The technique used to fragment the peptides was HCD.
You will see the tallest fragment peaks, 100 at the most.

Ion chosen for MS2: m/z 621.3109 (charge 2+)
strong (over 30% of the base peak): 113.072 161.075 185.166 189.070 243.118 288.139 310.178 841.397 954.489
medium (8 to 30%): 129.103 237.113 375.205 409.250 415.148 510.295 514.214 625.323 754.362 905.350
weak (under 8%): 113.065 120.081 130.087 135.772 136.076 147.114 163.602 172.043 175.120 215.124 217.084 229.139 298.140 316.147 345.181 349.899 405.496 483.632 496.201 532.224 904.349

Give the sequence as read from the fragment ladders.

The 2+ precursor at m/z 621.3109 corresponds to a neutral mass of 1240.607 Da.

Beginning at water plus a proton (19.018), read the y ions from the C-terminus:
y1 147.114: +128.096 = K
y2 310.178: +163.064 = Y
y3 409.250: +99.072 = V
y4 510.295: +101.045 = T
y5 625.323: +115.028 = D
y6 754.362: +129.039 = E
y7 841.397: +87.035 = S
y8 954.489: +113.092 = L/I
End of the y ladder to MH+: 287.13 = a gap, perhaps M + R, or T + W

b series, read from the N-terminus, beginning at a proton (1.007):
b2 189.070: +188.063 = a gap, perhaps G + M, or S + T
b3 288.139: +99.069 = V

So far the sequence reads <gap 188.063>VLSEDTVYK, with masses in place of the unread parts. L stands for leucine or isoleucine, which have the same mass.

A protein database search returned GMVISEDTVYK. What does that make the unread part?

188.063 Da is GM, whose residues add up to 188.062.
Whole peptide: calculated 1240.601 Da, measured 1240.607.

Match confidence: high, 99%
Interpreted peaks: y1-H2O+ at 129.103 | y1-NH3+ at 130.087 | Imm-Y at 136.076 | y1+ at 147.114 | a2+ at 161.075 | b2+ at 189.070 | internal-SE at 217.084 | b3+ at 288.139 | y2+ at 310.178 | y3+ at 409.250 | y4+ at 510.295 | y5+ at 625.323 | y6+ at 754.362 | y7+ at 841.397 | y8+ at 954.489